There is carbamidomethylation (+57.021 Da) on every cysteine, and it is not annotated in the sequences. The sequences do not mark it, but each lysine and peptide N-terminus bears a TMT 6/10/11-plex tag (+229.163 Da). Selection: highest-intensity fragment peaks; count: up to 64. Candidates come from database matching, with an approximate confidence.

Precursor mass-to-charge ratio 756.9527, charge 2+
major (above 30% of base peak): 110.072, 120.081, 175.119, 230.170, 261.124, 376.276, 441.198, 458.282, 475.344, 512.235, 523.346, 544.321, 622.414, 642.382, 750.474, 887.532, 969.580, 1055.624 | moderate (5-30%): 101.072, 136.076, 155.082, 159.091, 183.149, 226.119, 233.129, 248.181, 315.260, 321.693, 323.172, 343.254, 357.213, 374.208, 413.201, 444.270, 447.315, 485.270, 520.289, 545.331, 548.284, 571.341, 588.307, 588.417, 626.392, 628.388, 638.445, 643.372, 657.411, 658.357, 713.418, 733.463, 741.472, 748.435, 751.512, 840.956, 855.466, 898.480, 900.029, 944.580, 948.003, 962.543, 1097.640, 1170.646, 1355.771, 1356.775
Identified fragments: immonium Q 101.072 | y1 175.119 | whole tag 230.170 | a1 315.260 | b1 343.254 | b2 458.282 | y4 544.321 | b4 628.388 | b5 741.472 | p-17^2 748.435 | b7 969.580 | y9 1055.624 | b8 1097.640 | y10 1170.646
Peptide call: IDGLLIDQIQR (prob. 99%)
Bond coverage: 7 of 10; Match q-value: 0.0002; Taxon: Rattus norvegicus; Neutral mass: 1511.891 Da
Further peaks fit a co-eluting peptide: GAAAAAAGQAGTVPPGAPGAPPLPGMAIVK (4+), giving y1 376.276 | y2 475.344 | b5 571.341 | b6 642.382 | b7 713.418 | y7 944.580

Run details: The sample was prepared from Rattus norvegicus. Recorded for this sample: material: adenohypophysis; multiplexed conditions: negative control and GnRH (gonadorelin) treated. Protease: trypsin. Recorded with HCD fragmentation (instrument: Q Exactive HF).